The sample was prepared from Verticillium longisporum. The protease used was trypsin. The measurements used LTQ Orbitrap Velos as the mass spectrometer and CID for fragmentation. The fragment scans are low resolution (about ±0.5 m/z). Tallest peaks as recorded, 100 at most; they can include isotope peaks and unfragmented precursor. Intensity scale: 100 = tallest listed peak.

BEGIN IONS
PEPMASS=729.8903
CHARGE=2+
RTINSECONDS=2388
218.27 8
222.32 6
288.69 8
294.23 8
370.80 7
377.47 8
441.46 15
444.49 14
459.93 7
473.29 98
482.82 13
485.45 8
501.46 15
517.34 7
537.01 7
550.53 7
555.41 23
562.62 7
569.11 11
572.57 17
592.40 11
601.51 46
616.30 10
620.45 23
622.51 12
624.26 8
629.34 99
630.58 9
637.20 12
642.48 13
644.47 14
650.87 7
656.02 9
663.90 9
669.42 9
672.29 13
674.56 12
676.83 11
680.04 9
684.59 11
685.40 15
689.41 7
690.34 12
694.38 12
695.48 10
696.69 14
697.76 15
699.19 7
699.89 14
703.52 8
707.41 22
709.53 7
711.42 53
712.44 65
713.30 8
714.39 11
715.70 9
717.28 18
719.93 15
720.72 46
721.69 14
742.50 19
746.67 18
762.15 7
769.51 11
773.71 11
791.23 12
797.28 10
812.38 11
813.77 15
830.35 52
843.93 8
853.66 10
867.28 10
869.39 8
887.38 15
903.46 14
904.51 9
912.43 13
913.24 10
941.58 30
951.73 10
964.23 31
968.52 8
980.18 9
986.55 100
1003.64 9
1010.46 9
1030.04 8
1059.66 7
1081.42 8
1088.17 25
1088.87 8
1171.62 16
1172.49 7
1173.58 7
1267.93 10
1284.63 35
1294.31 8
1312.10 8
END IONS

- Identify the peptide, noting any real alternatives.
  DAAIM[+15.9949]QALGVNAIR 0.99

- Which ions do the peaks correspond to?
  y(4) = 473.29, y(6) = 629.34, y(7) = 742.50, y(9) = 941.58, y(11)++ = 601.51, b(7) = 717.28, b(8) = 830.35, b(9) = 887.38, b(10) = 986.55, b(12) = 1171.62, b(13) = 1284.63, b(7)-H2O = 699.19, b(8)-H2O = 812.38, b(9)-H2O = 869.39, b(10)-H2O = 968.52, a(7) = 689.41, precursor-H2O++ = 720.72, b(12) iso1 = 1172.49

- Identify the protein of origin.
  1,3-beta-glucanosyltransferase (BN1723_011600, A0A0G4L8Z7), residues 312 to 325; number of other genes with the same peptide: 2.